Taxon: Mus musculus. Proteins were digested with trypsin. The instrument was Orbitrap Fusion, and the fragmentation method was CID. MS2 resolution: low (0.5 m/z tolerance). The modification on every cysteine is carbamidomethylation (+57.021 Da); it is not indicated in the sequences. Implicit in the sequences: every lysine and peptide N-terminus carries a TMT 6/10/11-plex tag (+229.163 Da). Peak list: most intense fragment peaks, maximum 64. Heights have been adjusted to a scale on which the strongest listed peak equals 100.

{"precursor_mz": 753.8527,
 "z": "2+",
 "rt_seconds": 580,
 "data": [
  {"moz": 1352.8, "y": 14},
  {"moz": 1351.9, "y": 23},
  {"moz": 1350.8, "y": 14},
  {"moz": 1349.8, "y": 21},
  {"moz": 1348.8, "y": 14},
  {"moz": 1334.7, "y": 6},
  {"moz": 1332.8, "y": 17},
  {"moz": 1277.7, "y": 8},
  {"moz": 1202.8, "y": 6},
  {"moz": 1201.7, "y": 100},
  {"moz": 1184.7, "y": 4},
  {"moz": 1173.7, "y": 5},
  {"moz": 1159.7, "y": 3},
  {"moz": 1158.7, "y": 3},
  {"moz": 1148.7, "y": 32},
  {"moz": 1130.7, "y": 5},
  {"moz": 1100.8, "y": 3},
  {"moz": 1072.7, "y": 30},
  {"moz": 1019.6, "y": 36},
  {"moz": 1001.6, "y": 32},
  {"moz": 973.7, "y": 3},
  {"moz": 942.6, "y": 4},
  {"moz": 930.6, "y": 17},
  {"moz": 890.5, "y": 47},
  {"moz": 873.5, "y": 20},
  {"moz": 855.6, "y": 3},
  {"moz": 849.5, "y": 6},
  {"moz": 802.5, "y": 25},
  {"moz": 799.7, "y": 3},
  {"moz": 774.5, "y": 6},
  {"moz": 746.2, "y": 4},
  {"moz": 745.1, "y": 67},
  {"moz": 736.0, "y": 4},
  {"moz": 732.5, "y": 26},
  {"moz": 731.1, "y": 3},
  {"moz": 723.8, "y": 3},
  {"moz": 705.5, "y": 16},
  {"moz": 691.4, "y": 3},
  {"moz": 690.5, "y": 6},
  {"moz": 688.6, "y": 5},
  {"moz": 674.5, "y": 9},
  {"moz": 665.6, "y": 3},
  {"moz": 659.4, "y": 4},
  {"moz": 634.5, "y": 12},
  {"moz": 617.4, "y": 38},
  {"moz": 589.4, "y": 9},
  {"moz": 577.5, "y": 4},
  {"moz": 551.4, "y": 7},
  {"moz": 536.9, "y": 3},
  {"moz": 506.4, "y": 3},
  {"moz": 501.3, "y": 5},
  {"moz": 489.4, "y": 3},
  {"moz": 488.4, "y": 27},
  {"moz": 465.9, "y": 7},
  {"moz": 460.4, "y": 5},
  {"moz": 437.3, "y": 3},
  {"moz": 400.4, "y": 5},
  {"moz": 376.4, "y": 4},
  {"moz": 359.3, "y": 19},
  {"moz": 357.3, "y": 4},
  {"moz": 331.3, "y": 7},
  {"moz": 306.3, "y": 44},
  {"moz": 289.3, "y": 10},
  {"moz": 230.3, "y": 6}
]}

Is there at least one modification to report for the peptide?
Negative.

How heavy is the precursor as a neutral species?
1505.691 Da = 2 × (m/z − 1.00728).

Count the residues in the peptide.
Residue count: 12.

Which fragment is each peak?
[(306.3, "y2"), (506.4, "y4"), (577.5, "y5"), (634.5, "y6"), (705.5, "y7"), (890.5, "y9"), (1019.6, "y10"), (1148.7, "y11"), (359.3, "b1"), (488.4, "b2"), (617.4, "b3"), (674.5, "b4"), (802.5, "b5"), (873.5, "b6"), (930.6, "b7"), (1001.6, "b8"), (1072.7, "b9"), (1201.7, "b10"), (1332.8, "b11"), (289.3, "y2-NH3"), (1130.7, "y11-H2O"), (855.6, "b6-H2O"), (1184.7, "b10-NH3"), (331.3, "a1"), (460.4, "a2"), (589.4, "a3"), (774.5, "a5"), (1173.7, "a10"), (745.1, "parent-H2O²⁺"), (1202.8, "b10+i")]

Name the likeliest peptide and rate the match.
EEEGQAGAAEMR
Assignment confidence: 0.99